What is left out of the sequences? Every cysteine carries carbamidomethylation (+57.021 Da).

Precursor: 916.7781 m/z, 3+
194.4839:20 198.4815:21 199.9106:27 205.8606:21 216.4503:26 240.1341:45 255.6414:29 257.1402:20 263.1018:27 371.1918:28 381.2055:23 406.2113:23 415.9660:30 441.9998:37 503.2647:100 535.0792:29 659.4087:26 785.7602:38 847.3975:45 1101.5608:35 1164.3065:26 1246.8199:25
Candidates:
* FDVGVLQPAAVSVYEYYDQTPCVK, uncertain, 60%
Precursor neutral mass: 2747.312 Da
Marked peaks: 240.1341 is internal PAA; 263.1018 is b2; 371.1918 is internal DVGV; 406.2113 is y3; 503.2647 is y4; 847.3975 is y7

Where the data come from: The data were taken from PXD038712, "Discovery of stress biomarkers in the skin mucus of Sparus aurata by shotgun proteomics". Derived from Sparus aurata. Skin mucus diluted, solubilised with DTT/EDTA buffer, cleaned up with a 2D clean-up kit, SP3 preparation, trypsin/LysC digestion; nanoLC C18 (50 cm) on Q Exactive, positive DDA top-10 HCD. Experimental condition: material: skin mucus; treatment: hypoxia. Enzyme used for proteolysis: trypsin. Instrument for these spectra: Q Exactive.